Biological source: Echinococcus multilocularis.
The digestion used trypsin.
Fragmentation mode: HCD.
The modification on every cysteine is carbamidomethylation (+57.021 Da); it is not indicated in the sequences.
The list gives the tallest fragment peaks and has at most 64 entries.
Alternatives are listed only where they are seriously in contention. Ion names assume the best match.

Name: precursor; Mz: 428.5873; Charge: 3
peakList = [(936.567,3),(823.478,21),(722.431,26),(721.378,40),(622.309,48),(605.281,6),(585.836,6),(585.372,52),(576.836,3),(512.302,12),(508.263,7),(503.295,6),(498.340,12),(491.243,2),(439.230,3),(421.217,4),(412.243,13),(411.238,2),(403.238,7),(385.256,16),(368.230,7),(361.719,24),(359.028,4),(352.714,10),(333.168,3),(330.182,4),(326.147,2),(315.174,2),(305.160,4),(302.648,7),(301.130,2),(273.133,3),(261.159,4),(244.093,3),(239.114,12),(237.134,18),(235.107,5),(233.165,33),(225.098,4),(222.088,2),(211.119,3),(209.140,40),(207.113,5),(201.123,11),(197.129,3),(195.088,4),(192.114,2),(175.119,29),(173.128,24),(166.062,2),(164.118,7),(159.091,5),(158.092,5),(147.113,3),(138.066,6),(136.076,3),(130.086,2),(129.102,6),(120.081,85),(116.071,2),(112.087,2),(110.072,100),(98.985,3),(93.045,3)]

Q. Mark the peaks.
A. 175.119 y1 +R; 385.256 y3 +PL; 498.340 y4 +L; 585.372 y5 +S; 722.431 y6 +H; 361.719 y6++; 823.478 y7 +T; 412.243 y7++; 936.567 y8 +L; 512.302 y9++ +S; 585.836 y10++ +F; 261.159 b2 +LF; 158.092 y1-NH3; 368.230 y3-NH3; 352.714 y6-H2O++; 403.238 y7-H2O++; 503.295 y9-H2O++; 576.836 y10-H2O++; 330.182 b3-H2O; 233.165 a2; 173.128 internal SL-CO; 201.123 internal SL; 207.113 internal FS-CO; 211.119 internal TH-CO; 225.098 internal HS; 235.107 internal FS; 239.114 internal TH; 326.147 internal THS; 439.230 internal SLTH; 110.072 immonium H; 112.087 immonium R-NH3; 120.081 immonium F

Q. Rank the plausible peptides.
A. LFSLTHSLPLR
Conf.: 99%

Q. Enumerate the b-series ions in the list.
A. b2.

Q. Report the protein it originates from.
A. T-cell immunomodulatory protein (tip, S0ERX7), residues 83 to 93.

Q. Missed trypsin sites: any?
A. None were missed.